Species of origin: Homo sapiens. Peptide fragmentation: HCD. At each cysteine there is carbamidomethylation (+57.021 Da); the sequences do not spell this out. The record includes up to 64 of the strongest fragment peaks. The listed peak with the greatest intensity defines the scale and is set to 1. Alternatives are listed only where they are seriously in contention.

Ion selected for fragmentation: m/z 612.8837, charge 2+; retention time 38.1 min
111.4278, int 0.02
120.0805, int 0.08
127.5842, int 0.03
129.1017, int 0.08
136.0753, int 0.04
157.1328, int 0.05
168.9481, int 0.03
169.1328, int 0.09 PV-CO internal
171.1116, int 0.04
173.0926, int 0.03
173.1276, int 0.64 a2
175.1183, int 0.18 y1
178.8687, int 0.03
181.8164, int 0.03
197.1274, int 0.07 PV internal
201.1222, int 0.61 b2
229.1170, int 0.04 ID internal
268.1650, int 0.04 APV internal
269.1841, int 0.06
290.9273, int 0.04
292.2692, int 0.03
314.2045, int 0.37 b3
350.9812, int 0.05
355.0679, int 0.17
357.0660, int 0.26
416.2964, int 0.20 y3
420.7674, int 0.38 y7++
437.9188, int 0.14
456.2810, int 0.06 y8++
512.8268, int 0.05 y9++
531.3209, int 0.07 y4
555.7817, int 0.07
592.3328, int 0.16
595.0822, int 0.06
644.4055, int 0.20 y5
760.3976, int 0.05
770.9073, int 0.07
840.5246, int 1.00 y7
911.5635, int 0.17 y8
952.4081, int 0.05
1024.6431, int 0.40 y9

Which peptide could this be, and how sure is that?
TVLAPVIDLKR (confidence 99%)

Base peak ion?
m/z 840.5246 is due to y7, that is, the last 7 residues (PVIDLKR), charge 1+.

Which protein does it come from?
Splicing factor 45 (RBM17, Q96I25), residues 49 to 59.

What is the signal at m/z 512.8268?
That peak, m/z 512.8268, is y9++: the last 9 residues (LAPVIDLKR), charge 2+.

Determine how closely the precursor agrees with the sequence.
Expected m/z 612.8874; deviation -6.0 ppm.